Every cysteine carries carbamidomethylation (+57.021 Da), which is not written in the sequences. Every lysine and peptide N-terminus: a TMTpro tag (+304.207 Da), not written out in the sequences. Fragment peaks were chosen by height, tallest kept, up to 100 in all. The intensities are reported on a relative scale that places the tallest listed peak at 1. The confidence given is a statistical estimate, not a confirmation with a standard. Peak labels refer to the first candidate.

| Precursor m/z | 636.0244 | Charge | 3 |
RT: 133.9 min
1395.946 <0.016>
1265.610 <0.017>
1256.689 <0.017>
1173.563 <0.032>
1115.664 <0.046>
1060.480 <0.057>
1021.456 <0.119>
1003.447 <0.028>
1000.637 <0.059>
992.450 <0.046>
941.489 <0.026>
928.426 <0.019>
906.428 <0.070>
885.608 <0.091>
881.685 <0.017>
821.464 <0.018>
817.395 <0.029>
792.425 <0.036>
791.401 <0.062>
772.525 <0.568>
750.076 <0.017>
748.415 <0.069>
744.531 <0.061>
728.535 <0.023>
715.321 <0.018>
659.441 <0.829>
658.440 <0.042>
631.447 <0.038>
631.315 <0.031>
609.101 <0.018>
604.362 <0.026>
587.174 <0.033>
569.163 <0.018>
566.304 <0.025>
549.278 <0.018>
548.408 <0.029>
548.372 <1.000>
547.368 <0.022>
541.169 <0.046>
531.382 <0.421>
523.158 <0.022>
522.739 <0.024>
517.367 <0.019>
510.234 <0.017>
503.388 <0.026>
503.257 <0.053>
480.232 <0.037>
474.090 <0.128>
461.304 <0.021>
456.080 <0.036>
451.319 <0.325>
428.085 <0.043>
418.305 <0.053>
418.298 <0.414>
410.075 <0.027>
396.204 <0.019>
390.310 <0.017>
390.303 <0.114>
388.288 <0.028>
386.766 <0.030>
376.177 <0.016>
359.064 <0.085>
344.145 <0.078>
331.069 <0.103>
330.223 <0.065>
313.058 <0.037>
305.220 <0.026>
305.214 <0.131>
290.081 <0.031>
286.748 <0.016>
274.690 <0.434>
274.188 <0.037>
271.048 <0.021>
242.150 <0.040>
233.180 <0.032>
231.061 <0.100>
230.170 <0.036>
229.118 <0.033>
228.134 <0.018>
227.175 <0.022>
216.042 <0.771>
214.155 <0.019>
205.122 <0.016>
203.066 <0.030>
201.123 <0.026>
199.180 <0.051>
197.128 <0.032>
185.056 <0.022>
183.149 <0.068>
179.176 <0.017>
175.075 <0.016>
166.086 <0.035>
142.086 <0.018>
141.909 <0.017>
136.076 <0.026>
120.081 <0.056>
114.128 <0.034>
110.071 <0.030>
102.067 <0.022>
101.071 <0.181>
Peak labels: immonium Q = 101.07, immonium Y = 136.08, int(LL-CO) = 199.18, int(LD-CO) = 201.12, int(DD-CO) = 203.07, int(IQ-CO) = 214.16, immonium Y(ph) = 216.04, int(LL) = 227.18, int(LD) = 229.12, int(DD) = 231.06, int(IQ) = 242.15, y2^2 = 274.69, whole tag = 305.21, int(DY[Phospho]-CO) = 331.07, int(LDD) = 344.15, int(DY[Phospho]) = 359.06, a1 = 390.30, y3^2 = 396.20, b1 = 418.30, y1 = 451.32, int(DDY[Phospho]) = 474.09, a2 = 503.39, b2 = 531.38, y2 = 548.37, int(LDDY[Phospho]) = 587.17, a3 = 631.45, b3 = 659.44, a4 = 744.53, b4 = 772.53, y3 = 791.40, b5 = 885.61, y4 = 906.43, b6 = 1000.64, y5-H2O = 1003.45, y5 = 1021.46, b7 = 1115.66
Candidate: IIQLLDDY[Phospho]PK
Estimated confidence: 99%
Chemical formula: C73[13C]14H143N14[15N]4O26P | Calculated mass: 1905.0510 Da | Intensity explained: 78% | Cleavages seen: 9 of 9 | Measured neutral mass: 1905.051 Da | Residues the ladder does not order: none

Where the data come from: Taxon: Homo sapiens. Tyrosine phosphoproteome profiling of tyrosine kinase-driven non-small cell lung cancer cell lines that are tolerant or sensitive to genotype-matched kinase inhibitors (MET, ALK, EGFR), comparing basal and inhibitor-treated phosphotyrosine signaling. Each run is one TMTpro multiplex combining several cell lines and treatment conditions for one driver kinase. Recorded for this sample: material: cultured cancer cells; medium: RPMI-1640 with 10% FBS; extract: phosphotyrosine peptide immunoprecipitation then Fe-NTA enrichment. The peptides come from proteins digested with trypsin. Fragmentation by HCD; spectra measured on Orbitrap Exploris 480.